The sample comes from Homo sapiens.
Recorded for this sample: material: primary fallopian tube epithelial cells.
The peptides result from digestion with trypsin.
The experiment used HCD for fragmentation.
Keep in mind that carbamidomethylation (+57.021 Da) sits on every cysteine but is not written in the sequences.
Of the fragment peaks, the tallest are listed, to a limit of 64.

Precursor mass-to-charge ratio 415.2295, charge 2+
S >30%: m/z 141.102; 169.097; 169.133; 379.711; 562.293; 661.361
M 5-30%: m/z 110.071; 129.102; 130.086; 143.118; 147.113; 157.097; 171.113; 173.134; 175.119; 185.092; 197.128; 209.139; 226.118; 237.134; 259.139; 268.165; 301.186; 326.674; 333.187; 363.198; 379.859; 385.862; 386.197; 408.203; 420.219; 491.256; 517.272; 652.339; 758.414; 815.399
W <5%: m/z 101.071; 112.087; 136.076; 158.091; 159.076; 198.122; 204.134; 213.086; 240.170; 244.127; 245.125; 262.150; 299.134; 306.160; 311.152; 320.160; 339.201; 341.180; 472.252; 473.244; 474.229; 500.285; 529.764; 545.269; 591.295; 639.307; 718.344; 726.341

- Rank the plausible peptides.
  APVAQTSR 99%

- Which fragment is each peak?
  imm. Q = 101.071 | imm. R-NH3 = 112.087 | a2+ = 141.102 | int VA-CO = 143.118 | y1-NH3+ = 158.091 | b2+ = 169.097 | int PV-CO = 169.133 | int VA = 171.113 | y1+ = 175.119 | int PV = 197.128 | a3+ = 240.170 | y2-NH3+ = 245.125 | y2+ = 262.150 | b3+ = 268.165 | b4+ = 339.201 | y3+ = 363.198 | y7++ = 379.711 | y4-H2O+ = 473.244 | y4-NH3+ = 474.229 | y4+ = 491.256 | y5-NH3+ = 545.269 | y5+ = 562.293 | y6+ = 661.361 | y7+ = 758.414